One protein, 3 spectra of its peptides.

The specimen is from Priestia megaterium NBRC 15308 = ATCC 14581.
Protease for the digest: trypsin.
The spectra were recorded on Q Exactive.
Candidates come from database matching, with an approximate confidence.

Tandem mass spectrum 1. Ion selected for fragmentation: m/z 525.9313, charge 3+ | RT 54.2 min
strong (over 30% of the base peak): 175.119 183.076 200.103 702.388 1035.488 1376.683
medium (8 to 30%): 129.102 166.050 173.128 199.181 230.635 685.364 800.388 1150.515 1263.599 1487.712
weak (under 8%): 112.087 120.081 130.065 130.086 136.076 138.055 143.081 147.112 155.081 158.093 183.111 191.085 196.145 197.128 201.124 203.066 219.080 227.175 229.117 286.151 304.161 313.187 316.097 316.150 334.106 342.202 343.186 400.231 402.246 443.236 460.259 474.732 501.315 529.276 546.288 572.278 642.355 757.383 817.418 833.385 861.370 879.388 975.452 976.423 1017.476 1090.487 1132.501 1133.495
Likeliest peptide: AQLLDSMDLERER (prob. 0.99)
Explained peaks: 112.087 imm R-NH3, 158.093 y1-NH3, 175.119 y1, 183.076 b2-NH3, 191.085 internal SM-CO, 199.181 internal LL-CO, 200.103 b2, 201.124 internal LD-CO, 203.066 internal DS, 219.080 internal SM, 227.175 internal LL, 229.117 internal LD, 230.635 y3(2+), 286.151 y2-H2O, 304.161 y2, 313.187 b3, 316.097 internal DSM-H2O, 316.150 internal LDS, 334.106 internal DSM, 342.202 internal LLD, 343.186 y5-NH3(2+), 443.236 y3-NH3, 460.259 y3, 474.732 y7(2+), 572.278 y4-NH3, 685.364 y5-NH3, 702.388 y5, 800.388 y6-NH3, 817.418 y6, 1017.476 y8-H2O, 1035.488 y8, 1132.501 y9-H2O, 1133.495 y9-NH3, 1150.515 y9, 1263.599 y10, 1376.683 y11, 1487.712 y12-NH3

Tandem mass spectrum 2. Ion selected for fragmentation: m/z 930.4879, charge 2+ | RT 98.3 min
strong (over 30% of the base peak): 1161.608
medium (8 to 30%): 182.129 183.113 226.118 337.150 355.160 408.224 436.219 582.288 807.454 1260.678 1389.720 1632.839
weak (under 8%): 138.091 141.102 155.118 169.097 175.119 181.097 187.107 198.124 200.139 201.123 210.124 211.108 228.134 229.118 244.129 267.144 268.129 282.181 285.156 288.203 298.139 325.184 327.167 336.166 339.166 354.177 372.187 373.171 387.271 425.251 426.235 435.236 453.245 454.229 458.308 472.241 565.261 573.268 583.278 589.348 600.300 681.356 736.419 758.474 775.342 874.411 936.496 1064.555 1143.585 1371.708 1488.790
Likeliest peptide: QVGSVEVPQEAFMAVLR (prob. 0.99)
Explained peaks: 169.097 internal SV-H2O, 175.119 y1, 187.107 internal SV, 198.124 internal PQ-CO, 200.139 a2, 201.123 internal VE-CO, 210.124 b2-H2O, 211.108 b2-NH3, 226.118 internal PQ, 228.134 b2, 229.118 internal VE, 244.129 internal VGS, 267.144 b3-H2O, 268.129 b3-NH3, 285.156 b3, 288.203 y2, 325.184 internal VPQ, 354.177 b4-H2O, 355.160 b4-NH3, 372.187 b4, 373.171 internal GSVE, 387.271 y3, 453.245 b5-H2O, 454.229 b5-NH3, 458.308 y4, 573.268 internal PQEAF, 582.288 b6-H2O, 589.348 y5, 600.300 b6, 681.356 b7-H2O, 736.419 y6, 807.454 y7, 936.496 y8, 1064.555 y9, 1161.608 y10, 1260.678 y11, 1371.708 y12-H2O, 1389.720 y12, 1488.790 y13, 1632.839 y15

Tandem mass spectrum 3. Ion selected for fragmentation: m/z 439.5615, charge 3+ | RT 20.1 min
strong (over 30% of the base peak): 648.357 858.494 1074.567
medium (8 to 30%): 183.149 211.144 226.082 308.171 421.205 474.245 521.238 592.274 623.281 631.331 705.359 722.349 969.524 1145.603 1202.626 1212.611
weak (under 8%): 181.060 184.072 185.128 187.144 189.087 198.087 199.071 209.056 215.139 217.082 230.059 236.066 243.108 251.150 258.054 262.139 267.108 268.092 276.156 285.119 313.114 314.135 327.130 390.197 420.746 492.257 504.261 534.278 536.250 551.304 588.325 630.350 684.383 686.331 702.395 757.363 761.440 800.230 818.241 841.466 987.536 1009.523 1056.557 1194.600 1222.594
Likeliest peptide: NGASEPLPGYRR (prob. 0.99)
Explained peaks: 183.149 internal PL-CO, 189.087 internal SE-CO, 199.071 internal SE-H2O, 211.144 internal PL, 217.082 internal SE, 226.082 b3-NH3, 243.108 b3, 276.156 y4(2+), 313.114 b4-NH3, 314.135 internal SEP, 474.245 internal PGYR, 534.278 y4-NH3, 551.304 y4, 631.331 y5-NH3, 648.357 y5, 684.383 internal PLPGYR, 761.440 y6, 841.466 y7-NH3, 858.494 y7, 969.524 y8-H2O, 987.536 y8, 1056.557 y9-H2O, 1074.567 y9, 1145.603 y10, 1202.626 y11
Likely also present: TALAMGADK/2 at m/z 439.23, with 262.139 y2, 390.197 y4, 521.238 y5, 592.274 y6, 705.359 y7

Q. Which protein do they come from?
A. Elongation factor 4 (lepA, A0A0B6AJY3).

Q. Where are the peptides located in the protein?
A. AQLLDSMDLERER (47-59), NGASEPLPGYRR (288-299), QVGSVEVPQEAFMAVLR (587-603).

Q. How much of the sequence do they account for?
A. 7%, that is 42 of 607 residues.